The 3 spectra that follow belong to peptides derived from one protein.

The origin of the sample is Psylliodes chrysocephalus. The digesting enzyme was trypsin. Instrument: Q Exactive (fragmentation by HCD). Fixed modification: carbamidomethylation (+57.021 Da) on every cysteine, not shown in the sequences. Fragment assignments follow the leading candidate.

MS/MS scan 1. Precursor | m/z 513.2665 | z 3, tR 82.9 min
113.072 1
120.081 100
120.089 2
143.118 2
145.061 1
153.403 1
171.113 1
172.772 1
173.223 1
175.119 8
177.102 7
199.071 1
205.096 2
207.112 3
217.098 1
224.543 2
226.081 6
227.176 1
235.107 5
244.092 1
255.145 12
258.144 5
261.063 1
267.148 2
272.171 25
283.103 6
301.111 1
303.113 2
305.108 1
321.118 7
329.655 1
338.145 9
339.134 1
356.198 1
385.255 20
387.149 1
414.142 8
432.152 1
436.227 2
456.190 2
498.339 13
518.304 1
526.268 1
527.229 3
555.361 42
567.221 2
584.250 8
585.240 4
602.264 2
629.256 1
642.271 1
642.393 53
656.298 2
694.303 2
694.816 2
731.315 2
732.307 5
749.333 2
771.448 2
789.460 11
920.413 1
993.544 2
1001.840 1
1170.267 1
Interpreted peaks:
  120.081 immonium F
  143.118 internal LG-CO
  145.061 internal SG
  171.113 internal LG
  175.119 y1
  177.102 internal GF-CO
  205.096 internal GF
  207.112 internal FS-CO
  217.098 internal FS-H2O
  226.081 b2-H2O
  227.176 internal LI
  235.107 internal FS
  244.092 b2
  255.145 y2-NH3
  258.144 internal SGL
  272.171 y2
  283.103 b3-H2O
  301.111 b3
  303.113 internal NGM
  385.255 y3
  414.142 b4-H2O
  432.152 b4
  498.339 y4
  527.229 b5-H2O
  555.361 y5
  584.250 b6-H2O
  585.240 b6-NH3
  602.264 b6
  642.393 y6
  731.315 b7-H2O
  732.307 b7-NH3
  749.333 b7
  771.448 y7-H2O
  789.460 y7
  993.544 y9
Proposed peptides: {"ENGMLGFFSGLIPR": "confident"}

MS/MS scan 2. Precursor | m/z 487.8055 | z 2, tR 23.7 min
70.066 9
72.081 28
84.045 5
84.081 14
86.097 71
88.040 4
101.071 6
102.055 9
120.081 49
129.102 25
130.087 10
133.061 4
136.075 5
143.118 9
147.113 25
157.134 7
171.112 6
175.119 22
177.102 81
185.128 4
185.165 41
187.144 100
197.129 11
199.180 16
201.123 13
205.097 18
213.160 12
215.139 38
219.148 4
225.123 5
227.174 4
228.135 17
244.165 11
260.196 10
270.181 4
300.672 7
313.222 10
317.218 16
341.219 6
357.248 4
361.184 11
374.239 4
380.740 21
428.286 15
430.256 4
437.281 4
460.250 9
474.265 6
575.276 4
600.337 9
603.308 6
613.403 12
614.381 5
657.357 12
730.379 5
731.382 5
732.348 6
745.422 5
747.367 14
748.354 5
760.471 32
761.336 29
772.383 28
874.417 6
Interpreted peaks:
  70.066 immonium P
  84.081 immonium K-NH3
  86.097 immonium L/I
  120.081 immonium F
  129.102 y1-H2O
  130.087 y1-NH3
  147.113 y1
  157.134 internal AL-CO
  177.102 internal FG-CO
  185.128 internal AL
  187.144 a2
  197.129 b2-H2O
  205.097 internal FG
  215.139 b2
  260.196 y2
  270.181 y5-NH3++
  313.222 y3-H2O
  380.740 y7++
  428.286 y4
  437.281 y8++
  613.403 y6
  760.471 y7
Proposed peptides: {"TLFGKPALK": "confident"}

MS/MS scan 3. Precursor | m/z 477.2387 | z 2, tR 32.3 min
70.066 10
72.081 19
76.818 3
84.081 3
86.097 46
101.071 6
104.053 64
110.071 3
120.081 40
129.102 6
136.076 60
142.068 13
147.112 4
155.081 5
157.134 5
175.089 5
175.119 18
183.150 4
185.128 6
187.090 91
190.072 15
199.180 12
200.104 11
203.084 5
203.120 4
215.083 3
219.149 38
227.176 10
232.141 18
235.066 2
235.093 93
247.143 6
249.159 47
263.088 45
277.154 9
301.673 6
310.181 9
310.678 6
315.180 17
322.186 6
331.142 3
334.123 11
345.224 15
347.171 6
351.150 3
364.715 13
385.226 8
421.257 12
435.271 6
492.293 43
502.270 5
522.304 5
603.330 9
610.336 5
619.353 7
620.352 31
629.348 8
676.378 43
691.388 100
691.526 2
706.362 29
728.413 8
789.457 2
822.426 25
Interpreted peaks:
  86.097 immonium L/I
  101.071 immonium Q
  104.053 immonium M
  120.081 immonium F
  175.089 internal MA-CO
  175.119 y1
  200.104 internal AQ
  203.084 internal MA
  232.141 y2
  235.093 a2
  263.088 b2
  310.678 y5++
  331.142 internal MAQ
  334.123 b3
  345.224 y3
  347.171 internal AQF
  492.293 y4
  603.330 y5-NH3
  620.352 y5
  691.388 y6
  822.426 y7
Proposed peptides: {"MMAQFIGR": "confident"}

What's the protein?
Mitochondrial carrier-like protein 2 (PSYICH_LOCUS2325, A0A9P0CFD0).

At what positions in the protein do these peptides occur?
TLFGKPALK (46-54), MMAQFIGR (148-155), ENGMLGFFSGLIPR (172-185).

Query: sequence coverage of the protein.
31 of 307 residues; coverage 10%.